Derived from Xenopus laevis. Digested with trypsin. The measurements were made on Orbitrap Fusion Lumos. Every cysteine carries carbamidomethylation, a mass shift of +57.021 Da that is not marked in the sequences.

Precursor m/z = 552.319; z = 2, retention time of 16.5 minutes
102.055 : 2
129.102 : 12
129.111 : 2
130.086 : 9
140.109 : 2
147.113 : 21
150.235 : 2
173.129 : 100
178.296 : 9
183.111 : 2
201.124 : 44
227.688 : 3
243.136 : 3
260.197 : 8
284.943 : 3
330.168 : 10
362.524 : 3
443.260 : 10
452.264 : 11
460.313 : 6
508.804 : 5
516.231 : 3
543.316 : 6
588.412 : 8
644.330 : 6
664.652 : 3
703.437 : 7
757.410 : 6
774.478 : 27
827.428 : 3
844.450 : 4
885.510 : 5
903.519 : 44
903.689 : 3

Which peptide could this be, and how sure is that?
SLEADKSLLK - high, 99%

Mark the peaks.
173.129 (a2), 201.124 (b2), 903.519 (y8), 774.478 (y7), 147.113 (y1), 129.102 (y1-18), 452.264 (y8^2), 443.260 (y8-18^2), 330.168 (b3), 130.086 (y1-17), 260.197 (y2), 588.412 (y5), 703.437 (y6), 543.316 (prec-18^2), 644.330 (b6), 460.313 (y4), 885.510 (y8-18), 508.804 (y9^2), 844.450 (b8), 243.136 (internal-LE), 827.428 (b8-17), 516.231 (b5), 183.111 (b2-18), 102.055 (E immonium)

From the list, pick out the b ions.
b2, b3, b5, b6 and b8.

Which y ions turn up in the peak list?
y1, y2, y4, y5, y6, y7, y8 and y9.

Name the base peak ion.
Peak at m/z 173.129, assigned a2: the first 2 residues (SL), charge 1+, minus CO.